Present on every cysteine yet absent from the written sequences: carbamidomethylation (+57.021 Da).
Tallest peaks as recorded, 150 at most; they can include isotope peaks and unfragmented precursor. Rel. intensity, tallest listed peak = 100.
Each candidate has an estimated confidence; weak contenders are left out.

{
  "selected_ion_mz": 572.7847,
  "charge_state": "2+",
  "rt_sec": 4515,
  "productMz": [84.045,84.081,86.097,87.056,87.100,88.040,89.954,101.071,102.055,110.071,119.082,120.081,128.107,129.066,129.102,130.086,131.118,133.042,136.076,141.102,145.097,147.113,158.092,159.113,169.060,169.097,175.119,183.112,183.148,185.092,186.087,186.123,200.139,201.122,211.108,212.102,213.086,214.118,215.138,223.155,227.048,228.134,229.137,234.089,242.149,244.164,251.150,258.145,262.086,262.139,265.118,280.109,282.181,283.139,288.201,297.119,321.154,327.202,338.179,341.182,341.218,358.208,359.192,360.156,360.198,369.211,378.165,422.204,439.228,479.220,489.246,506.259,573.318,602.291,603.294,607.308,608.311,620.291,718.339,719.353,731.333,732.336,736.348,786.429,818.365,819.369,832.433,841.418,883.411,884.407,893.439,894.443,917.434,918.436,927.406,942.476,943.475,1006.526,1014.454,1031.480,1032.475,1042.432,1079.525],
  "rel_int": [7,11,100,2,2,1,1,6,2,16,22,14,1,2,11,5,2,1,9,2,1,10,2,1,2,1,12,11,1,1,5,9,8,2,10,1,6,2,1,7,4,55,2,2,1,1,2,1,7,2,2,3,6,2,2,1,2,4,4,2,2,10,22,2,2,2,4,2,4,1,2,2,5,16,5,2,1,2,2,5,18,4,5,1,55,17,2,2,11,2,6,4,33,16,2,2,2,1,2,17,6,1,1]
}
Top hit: INVSEYTYR (confident)
Modifications: none
Theoretical neutral mass: 1143.5560 Da
Explained intensity: 59%
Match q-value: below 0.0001
Protein's organism: Mus musculus
Measured neutral mass: 1143.555 Da
Fragment matches:
ion	m/z
imm(E-18)	84.045
imm(L/I)	86.097
imm(N)	87.056
imm(L/I) isotope	87.100
imm(E)	102.055
imm(Y)	136.076
y1-17	158.092
y1	175.119
int NV-28	186.123
a2	200.139
b2-17	211.108
int NV	214.118
b2	228.134
b2 isotope	229.137
int YT	265.118
y2-17	321.154
b3	327.202
y2	338.179
y3-17	422.204
y3	439.228
y4	602.291
y4 isotope	603.294
y5	731.333
y5 isotope	732.336
y6	818.365
y6 isotope	819.369
y7	917.434
y7 isotope	918.436
y8-17	1014.454
y8	1031.480
y8 isotope	1032.475
Probable co-eluting peptide: TCFETFPDK, 2+, precursor 572.75. Ions: y1 147.113, b2 262.086, y2 262.139, y3 359.192, y4 506.259, y5 607.308, y6 736.348, y7 883.411

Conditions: Source organism: Mus musculus. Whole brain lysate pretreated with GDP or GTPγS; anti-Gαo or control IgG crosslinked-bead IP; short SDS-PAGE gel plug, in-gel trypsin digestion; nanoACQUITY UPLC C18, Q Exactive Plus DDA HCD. The sample: material: whole brain lysate immunoprecipitate; treatment: control IgG IP; extract: gel plug in-gel tryptic digest. Digestion was done with trypsin. Tandem mass spectra were obtained on Q Exactive Plus.